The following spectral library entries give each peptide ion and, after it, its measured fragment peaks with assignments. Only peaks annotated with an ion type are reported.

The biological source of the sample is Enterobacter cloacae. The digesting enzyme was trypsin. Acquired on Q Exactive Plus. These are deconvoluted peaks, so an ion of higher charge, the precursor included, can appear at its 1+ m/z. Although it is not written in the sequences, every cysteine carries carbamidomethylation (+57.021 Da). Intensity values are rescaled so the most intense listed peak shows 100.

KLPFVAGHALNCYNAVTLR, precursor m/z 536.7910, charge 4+
158.093 / 10 = y1-NH3
175.119 / 42 = y1
187.144 / 9 = int. TL-CO
201.123 / 7 = int. VT
215.139 / 8 = int. TL
217.133 / 10 = int. PF-CO
242.186 / 17 = b2
245.128 / 18 = int. PF
271.176 / 8 = y2-NH3
288.203 / 11 = y2
372.225 / 7 = y3-NH3
389.251 / 100 = y3
458.311 / 7 = a4
486.310 / 11 = b4
488.320 / 67 = y4
559.357 / 68 = y5
656.372 / 27 = y6-NH3
673.401 / 82 = y6
836.469 / 7 = y7
850.499 / 9 = b8
921.533 / 17 = b9
1034.618 / 20 = b10
1148.661 / 50 = b11
1280.694 / 23 = a12
1291.672 / 8 = b12-NH3
1308.690 / 55 = b12
Estimated probability: 99%

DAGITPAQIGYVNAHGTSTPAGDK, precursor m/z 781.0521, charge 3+
169.097 / 3 = int. PA
171.113 / 5 = int. GI
187.072 / 15 = b2
215.139 / 5 = int. IT
244.093 / 38 = b3
254.150 / 3 = int. GIT-H2O
270.145 / 3 = int. TPA
272.160 / 8 = int. GIT
297.156 / 27 = int. PAQ
319.160 / 5 = y3
329.182 / 19 = a4
341.147 / 3 = int. PAGD
357.177 / 11 = b4
398.203 / 8 = int. TPAQ
410.243 / 5 = int. PAQI
430.233 / 5 = a5
440.212 / 6 = b5-H2O
458.225 / 16 = b5
487.252 / 20 = y5
630.327 / 4 = int. PAQIGY
675.332 / 5 = y7
785.392 / 3 = y16-H2O(2+)
833.400 / 20 = y9
970.462 / 18 = y10
1041.496 / 8 = y11
1155.538 / 18 = y12
1254.610 / 12 = y13
1417.666 / 6 = y14
1474.694 / 58 = y15
1587.781 / 32 = y16
1698.817 / 18 = y17-NH3
1715.838 / 12 = y17
1786.878 / 16 = y18
1866.909 / 9 = y19-NH3
1883.928 / 100 = y19
1966.961 / 7 = y20-H2O
1984.978 / 51 = y20
Estimated probability: 99%

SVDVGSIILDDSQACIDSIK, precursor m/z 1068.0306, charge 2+
147.113 / 4 = y1
159.113 / 10 = a2
187.108 / 17 = b2
215.103 / 6 = int. VD
240.134 / 5 = int. GSI-H2O
258.145 / 4 = int. GSI
272.124 / 4 = int. DVG
302.135 / 43 = b3
347.229 / 8 = y3
357.213 / 3 = int. VGSI
359.156 / 9 = int. DVGS
371.230 / 5 = int. GSII
373.209 / 8 = a4
383.193 / 5 = b4-H2O
401.204 / 7 = b4
440.214 / 9 = b5-H2O
458.225 / 7 = b5
462.257 / 15 = y4
527.245 / 17 = b6-H2O
545.258 / 9 = b6
575.341 / 9 = y5
640.331 / 21 = b7-H2O
658.342 / 9 = b7
735.373 / 22 = y6
753.416 / 8 = b8-H2O
771.426 / 5 = b8
806.408 / 20 = y7
934.468 / 6 = y8
1021.499 / 27 = y9
1136.525 / 30 = y10
1234.532 / 3 = y11-NH3
1251.553 / 68 = y11
1346.630 / 3 = y12-H2O
1364.637 / 99 = y12
1459.709 / 6 = y13-H2O
1477.721 / 100 = y13
1590.804 / 21 = y14
1677.840 / 14 = y15
1717.838 / 4 = y16-NH3
1734.859 / 35 = y16
Estimated probability: 99%

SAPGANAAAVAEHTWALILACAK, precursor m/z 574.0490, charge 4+
159.076 / 14 = b2
159.092 / 5 = W immonium
185.129 / 4 = int. AL
199.181 / 9 = int. LI-CO
218.151 / 13 = y2
226.119 / 11 = int. APG
227.176 / 4 = int. LI
232.074 / 4 = int. AC
257.126 / 3 = int. ANA
281.655 / 4 = y5(2+)
295.142 / 4 = b4-H2O
303.113 / 3 = int. ACA
340.163 / 18 = int. PGAN
345.162 / 8 = int. LAC
366.178 / 5 = b5-H2O
378.182 / 25 = y3
411.201 / 25 = int. PGANA
449.220 / 59 = y4
482.240 / 9 = int. PGANAA
498.236 / 4 = b6
552.248 / 3 = b7-NH3
562.304 / 100 = y5
569.274 / 4 = b7
624.810 / 7 = b14(2+)
675.396 / 42 = y6
733.388 / 4 = y13-H2O(2+)
788.469 / 15 = y7
810.407 / 3 = b10
859.509 / 12 = y8
1045.592 / 11 = y9
1146.637 / 13 = y10
1231.594 / 6 = b14-NH3
1265.691 / 7 = y11-H2O
1283.700 / 7 = y11
1483.782 / 8 = y13
1582.851 / 11 = y14
1653.887 / 20 = y15
2135.122 / 6 = y21
Estimated probability: 99%